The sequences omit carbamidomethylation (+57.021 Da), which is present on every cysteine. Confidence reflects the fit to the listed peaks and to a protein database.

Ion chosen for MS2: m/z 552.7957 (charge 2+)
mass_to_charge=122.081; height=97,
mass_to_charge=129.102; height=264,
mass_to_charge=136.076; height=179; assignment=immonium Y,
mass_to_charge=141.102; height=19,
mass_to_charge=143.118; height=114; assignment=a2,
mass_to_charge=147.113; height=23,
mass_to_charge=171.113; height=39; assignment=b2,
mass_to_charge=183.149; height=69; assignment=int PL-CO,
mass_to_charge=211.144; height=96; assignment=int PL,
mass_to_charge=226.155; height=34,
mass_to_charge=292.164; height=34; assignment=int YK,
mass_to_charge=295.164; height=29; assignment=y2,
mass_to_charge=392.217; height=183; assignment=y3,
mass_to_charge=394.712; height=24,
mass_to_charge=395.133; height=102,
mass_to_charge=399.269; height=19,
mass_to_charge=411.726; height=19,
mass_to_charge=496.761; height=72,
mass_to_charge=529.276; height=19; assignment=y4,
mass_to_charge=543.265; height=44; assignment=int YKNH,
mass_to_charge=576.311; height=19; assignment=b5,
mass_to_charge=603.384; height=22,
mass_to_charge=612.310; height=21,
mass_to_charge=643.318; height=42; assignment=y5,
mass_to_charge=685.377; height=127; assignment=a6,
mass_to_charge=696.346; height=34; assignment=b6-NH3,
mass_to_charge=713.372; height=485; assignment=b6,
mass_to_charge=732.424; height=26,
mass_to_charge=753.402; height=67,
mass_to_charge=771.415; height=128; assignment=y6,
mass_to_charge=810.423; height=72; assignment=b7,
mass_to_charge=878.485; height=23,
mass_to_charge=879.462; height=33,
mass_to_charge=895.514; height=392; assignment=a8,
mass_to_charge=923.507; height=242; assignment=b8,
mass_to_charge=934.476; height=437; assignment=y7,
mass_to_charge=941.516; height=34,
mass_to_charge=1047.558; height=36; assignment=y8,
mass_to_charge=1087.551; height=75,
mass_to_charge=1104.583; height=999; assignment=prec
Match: GLYKNHPLY [almost certain, 99%]
PTMs: none; Elemental formula: C53H77N13O13; Calculated mass: 1103.5764 Da; Matched intensity: 80%; Protein: DNA repair protein complementing XP-C cells (XPC, Q01831); Protein's organism: Homo sapiens; Precursor neutral mass: 1103.577 Da; Order not shown by the fragments: none

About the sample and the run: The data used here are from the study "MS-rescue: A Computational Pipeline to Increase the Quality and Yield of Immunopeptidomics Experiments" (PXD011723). Sample organism: Homo sapiens. Sample details: strain: Jurkat; material: cells; health: T-cell acute lymphoblastic leukemia; treatment: lysis with sodium deoxycholate; dose: 0.25% (w/v); extract: HLA class I immunoprecipitation (W6/32); fraction: pooled odd fractions. The experiment did not involve protease digestion of the sample. Instrument: Orbitrap Fusion Lumos.